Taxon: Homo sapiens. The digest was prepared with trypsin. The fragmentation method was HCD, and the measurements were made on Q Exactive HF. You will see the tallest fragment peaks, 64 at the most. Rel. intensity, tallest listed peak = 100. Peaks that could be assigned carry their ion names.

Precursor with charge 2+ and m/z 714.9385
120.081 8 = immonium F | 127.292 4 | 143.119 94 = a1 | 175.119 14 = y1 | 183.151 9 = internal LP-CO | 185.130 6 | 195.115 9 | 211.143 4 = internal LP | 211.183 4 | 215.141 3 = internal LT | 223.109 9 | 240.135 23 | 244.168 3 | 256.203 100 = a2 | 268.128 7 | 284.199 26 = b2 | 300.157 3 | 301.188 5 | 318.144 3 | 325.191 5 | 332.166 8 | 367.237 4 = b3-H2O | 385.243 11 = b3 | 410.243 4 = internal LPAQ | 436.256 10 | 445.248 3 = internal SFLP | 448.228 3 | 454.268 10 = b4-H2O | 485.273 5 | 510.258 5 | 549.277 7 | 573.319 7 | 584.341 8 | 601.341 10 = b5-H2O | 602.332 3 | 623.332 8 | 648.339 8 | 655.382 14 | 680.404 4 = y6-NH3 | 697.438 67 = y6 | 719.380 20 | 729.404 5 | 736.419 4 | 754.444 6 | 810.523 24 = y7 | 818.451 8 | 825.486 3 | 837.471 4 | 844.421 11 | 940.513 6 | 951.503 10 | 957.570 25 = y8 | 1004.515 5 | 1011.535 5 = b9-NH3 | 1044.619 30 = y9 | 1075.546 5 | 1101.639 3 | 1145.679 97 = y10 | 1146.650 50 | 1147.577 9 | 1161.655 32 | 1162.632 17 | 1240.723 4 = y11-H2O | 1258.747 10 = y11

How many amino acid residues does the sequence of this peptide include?
It has 12 residues.

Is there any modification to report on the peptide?
Yes. Modification list: carbamidomethylation on the N-terminus.

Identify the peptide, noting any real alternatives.
[Carbamidomethyl]-LLTSFLPAQLLR
Chance of being right: 85%
Other possibilities: nothing close

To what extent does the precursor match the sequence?
Calculated m/z 714.9323 implies an error of +8.7 ppm.